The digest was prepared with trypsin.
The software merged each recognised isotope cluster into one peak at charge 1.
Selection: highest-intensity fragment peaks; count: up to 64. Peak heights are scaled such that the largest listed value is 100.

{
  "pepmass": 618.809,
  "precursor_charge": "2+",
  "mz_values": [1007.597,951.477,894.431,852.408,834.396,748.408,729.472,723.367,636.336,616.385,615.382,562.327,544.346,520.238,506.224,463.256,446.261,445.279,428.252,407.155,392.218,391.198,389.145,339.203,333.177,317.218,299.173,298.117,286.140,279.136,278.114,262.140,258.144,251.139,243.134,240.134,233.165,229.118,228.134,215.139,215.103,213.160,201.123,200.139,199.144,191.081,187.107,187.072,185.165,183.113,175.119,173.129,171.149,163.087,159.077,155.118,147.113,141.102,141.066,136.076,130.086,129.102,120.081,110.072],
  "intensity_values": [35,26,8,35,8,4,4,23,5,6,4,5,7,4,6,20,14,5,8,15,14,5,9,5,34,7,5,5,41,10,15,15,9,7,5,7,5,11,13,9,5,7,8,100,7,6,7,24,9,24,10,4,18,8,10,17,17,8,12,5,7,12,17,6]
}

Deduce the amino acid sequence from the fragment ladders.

Neutral precursor mass: 1235.603 Da, from m/z 618.809 at charge 2+.

y ladder from the C-terminus, baseline water + proton = 19.018:
y1 147.113: +128.095 = K
y2 262.140: +115.027 = D
y3 333.177: +71.037 = A
y4 446.261: +113.084 = L/I
y5 636.336: +190.075 = W(+3.99)
y6 723.367: +87.031 = S
y7 852.408: +129.041 = E
y8 951.477: +99.069 = V
Going from the last y ion to the whole peptide (MH+): 285.13 = possibly E + R, or V + W

b ions in order from the N-terminus, measured from a proton (1.007):
b? 187.072: +186.065 = possibly W, or A + D, or E + G
b? 286.140: +99.068 = V

These steps get as far as (186.065 Da)VVESW[+3.9949]LADK, leaving the gaps open. Any L could be I.

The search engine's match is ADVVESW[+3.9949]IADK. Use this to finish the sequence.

Gap 186.065 -> AD (186.064)
Whole peptide: calculated 1235.603 Da, measured 1235.603.

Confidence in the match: high
Matched peaks:
- 129.102: y1-H2O
- 130.086: y1-NH3
- 147.113: y1
- 159.077: a2
- 187.072: b2
- 258.144: a3
- 262.140: y2
- 286.140: b3
- 333.177: y3
- 389.145: int. ESW[+3.9949]-H2O
- 391.198: int. SW[+3.9949]I
- 407.155: int. ESW[+3.9949]
- 428.252: y4-H2O
- 446.261: y4
- 506.224: int. VESW[+3.9949]
- 520.238: int. ESW[+3.9949]I
- 636.336: y5
- 723.367: y6
- 834.396: y7-H2O
- 852.408: y7
- 951.477: y8